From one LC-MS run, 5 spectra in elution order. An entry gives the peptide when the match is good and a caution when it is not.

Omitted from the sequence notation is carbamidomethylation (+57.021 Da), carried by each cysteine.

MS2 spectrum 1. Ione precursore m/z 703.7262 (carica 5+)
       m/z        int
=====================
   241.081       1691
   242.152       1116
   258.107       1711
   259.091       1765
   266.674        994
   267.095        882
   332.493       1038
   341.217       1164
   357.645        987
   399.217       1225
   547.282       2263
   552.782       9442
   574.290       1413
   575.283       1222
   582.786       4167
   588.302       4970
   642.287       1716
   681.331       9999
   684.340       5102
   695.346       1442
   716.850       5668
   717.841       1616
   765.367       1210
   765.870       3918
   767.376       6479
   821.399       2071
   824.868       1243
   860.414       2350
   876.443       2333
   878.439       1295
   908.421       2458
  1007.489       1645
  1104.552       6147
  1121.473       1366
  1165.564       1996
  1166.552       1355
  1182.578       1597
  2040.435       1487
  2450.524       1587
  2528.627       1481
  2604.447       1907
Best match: QIAERPAEETGPQEEEGETAGEAPVSHHAATER picked at isotope +1 [about even] / QIAERPAEETGPQ(+0.98)EEEGETAGEAPVSHHAATER [about even]
Annotated peaks for the first candidate: y13++ = 681.331, y10++ = 552.782, y15++ = 767.376, y10 = 1104.552, y14++ = 716.850, y6 = 684.340, y11++ = 588.302, b11-H2O++ = 582.786, y8 = 908.421, y17++ = 860.414, y5 = 547.282, y7 = 821.399, b11-NH3 = 1165.564, int EE = 259.091, int QE = 258.107, int EE-H2O = 241.081, y9 = 1007.489, b11 = 1182.578, b13-H2O++ = 695.346, b8-NH3 = 878.439, b15-NH3++ = 824.868, b2 = 242.152

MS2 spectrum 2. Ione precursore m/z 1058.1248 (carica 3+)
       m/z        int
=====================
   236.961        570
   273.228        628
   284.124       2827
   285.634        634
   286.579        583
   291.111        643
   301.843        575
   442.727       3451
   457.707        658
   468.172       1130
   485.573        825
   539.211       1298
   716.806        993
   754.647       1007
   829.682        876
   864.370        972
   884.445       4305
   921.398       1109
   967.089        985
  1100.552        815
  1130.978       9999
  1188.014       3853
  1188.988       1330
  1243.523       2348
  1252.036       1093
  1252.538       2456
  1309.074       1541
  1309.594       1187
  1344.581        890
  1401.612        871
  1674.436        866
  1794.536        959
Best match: EGSPDALQNPCYIGTHGCDTN(+0.98)AACRPGPR [highly likely]
Annotated peaks: y20++ = 1130.978, y8 = 884.445, y21++ = 1188.014, y8++ = 442.727, int PDA = 284.124, y22++ isotope = 1252.538, y22-NH3++ = 1243.523, b6-H2O = 539.211, b5-H2O = 468.172, y22++ = 1252.036, y13++ = 716.806, y26+++ = 967.089, y16++ = 864.370, y25++ = 1401.612

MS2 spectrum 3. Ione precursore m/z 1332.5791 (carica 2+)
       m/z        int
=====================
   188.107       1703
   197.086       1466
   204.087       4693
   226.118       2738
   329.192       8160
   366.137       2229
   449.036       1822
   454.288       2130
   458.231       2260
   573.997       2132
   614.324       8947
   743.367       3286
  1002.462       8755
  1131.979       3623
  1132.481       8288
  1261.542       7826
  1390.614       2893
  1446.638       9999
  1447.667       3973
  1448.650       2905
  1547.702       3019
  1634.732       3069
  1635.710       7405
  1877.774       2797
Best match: GIETPQCDQSTGQCVCVEGVEGPR picked at isotope +1 [highly likely]
Annotated peaks: y13 = 1446.638, y6 = 614.324, y9 = 1002.462, y20++ isotope = 1132.481, y3 = 329.192, y11 = 1261.542, y20++ = 1131.979, y7 = 743.367, y15 = 1634.732, y14 = 1547.702, int PQ = 226.118, y4 = 458.231

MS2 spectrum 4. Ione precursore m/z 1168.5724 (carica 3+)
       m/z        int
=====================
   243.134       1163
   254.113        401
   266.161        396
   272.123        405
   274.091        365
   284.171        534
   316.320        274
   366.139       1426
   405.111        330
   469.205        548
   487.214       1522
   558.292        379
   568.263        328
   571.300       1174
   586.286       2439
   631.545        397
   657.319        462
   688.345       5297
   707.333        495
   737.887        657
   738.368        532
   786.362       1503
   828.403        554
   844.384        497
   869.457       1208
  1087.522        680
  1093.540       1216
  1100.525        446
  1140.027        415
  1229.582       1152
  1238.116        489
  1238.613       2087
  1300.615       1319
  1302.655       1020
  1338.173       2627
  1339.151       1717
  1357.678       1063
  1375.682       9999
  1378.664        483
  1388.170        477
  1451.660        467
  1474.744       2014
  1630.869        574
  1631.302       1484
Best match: IEPSSSQVAEGQTLDLNCVVPGQSHAQVTWHK picked at isotope +1 [highly likely]
Annotated peaks: y12 = 1375.682, y12++ = 688.345, y24++ = 1338.173, int PSSSQV = 586.286, y22++ isotope = 1238.613, y13 = 1474.744, int PSSSQ = 487.214, y9 = 1093.540, y7 = 869.457, y4 = 571.300, b2 = 243.134, y22-NH3++ = 1229.582, y12-H2O = 1357.678, y23++ = 1302.655, y30+++ = 1087.522, y13++ = 737.887, b8 = 828.403, y2 = 284.171, y22++ = 1238.116, y25-H2O++ = 1378.664, int PSS = 272.123, int PSS-H2O = 254.113, y2-H2O = 266.161

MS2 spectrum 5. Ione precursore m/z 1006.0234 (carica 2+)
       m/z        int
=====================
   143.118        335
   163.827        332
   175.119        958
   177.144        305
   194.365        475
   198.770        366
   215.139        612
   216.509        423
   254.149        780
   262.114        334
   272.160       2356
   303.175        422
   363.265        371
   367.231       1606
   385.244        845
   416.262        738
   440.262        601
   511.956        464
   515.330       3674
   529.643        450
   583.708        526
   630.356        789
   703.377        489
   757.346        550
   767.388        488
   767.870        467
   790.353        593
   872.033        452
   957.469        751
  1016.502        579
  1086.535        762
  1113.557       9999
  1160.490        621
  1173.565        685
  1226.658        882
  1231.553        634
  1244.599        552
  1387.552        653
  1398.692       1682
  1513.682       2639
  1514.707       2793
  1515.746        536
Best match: GLTLLDGDLPEQEN(+0.98)VLQR [almost certain]
Annotated peaks: y9 = 1113.557, y4 = 515.330, b3 = 272.160, y12 = 1398.692, b4-H2O = 367.231, y1 = 175.119, b4 = 385.244, y5 = 630.356, b3-H2O = 254.149, y3 = 416.262, int LT = 215.139, y8 = 1016.502, b8-H2O = 767.388, y2 = 303.175, a2 = 143.118

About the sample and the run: The sample under study is from Homo sapiens. Sample details: material: omental adipose tissue; method: label-free, Q Exactive. Digestion: trypsin. Fragmented by HCD.